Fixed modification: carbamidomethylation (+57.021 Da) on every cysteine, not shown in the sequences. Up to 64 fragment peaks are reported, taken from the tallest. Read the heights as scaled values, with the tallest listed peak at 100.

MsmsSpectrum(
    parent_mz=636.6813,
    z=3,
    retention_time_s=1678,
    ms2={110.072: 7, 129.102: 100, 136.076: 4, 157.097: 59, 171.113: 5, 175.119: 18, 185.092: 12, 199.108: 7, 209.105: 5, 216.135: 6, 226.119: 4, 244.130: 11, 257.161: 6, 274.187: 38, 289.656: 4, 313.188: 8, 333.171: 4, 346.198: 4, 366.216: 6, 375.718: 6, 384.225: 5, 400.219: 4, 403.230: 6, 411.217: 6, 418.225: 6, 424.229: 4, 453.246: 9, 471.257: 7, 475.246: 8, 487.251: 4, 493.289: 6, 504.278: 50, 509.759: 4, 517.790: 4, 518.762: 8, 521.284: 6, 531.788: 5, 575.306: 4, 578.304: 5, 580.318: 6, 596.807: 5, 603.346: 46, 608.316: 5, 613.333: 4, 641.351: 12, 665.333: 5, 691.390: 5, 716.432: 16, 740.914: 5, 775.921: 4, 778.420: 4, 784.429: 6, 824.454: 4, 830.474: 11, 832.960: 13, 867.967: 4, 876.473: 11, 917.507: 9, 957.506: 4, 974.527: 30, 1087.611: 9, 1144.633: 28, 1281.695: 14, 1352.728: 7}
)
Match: GVSPSKAHGLGSNLVTEVR (prob. 0.99)
Chemical formula: C81H138N26O27
Calculated mass: 1907.0225 Da
Intensity explained: 82%
Bond coverage: 17 of 18
Neutral mass: 1907.022 Da
Labelled peaks:
- 129.102: a2
- 157.097: b2
- 504.278: y4
- 603.346: y5
- 274.187: y2
- 974.527: y9
- 1144.633: y11
- 175.119: y1
- 716.432: y6
- 1281.695: y12
- 832.960: y16^2
- 641.351: y12^2
- 185.092: internal SP
- 244.130: b3
- 830.474: y7
- 876.473: y17^2
- 917.507: y8
- 1087.611: y10
- 313.188: internal PSK
- 1352.728: y13
- 110.072: immonium H
- 784.429: y15^2
- 216.135: a3
- 403.230: y3
- 521.284: internal PSKAH
- 411.217: b9^2
- 257.161: y2-NH3
- 384.225: internal PSKA
- 578.304: internal PSKAHG
- 740.914: y14^2
- 596.807: b13^2
- 171.113: internal GL
- 209.105: internal AH
- 867.967: y17-NH3^2
- 226.119: b3-H2O
- 775.921: y15-NH3^2
- 487.251: y4-NH3
- 400.219: internal SPSK
- 424.229: internal SKAH
- 957.506: y9-NH3

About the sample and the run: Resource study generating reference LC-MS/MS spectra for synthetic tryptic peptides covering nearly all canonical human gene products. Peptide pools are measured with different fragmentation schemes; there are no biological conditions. Conditions of this sample: run type: standard. MS2 fragmentation method: HCD. No biological sample was used; the peptides were synthesised.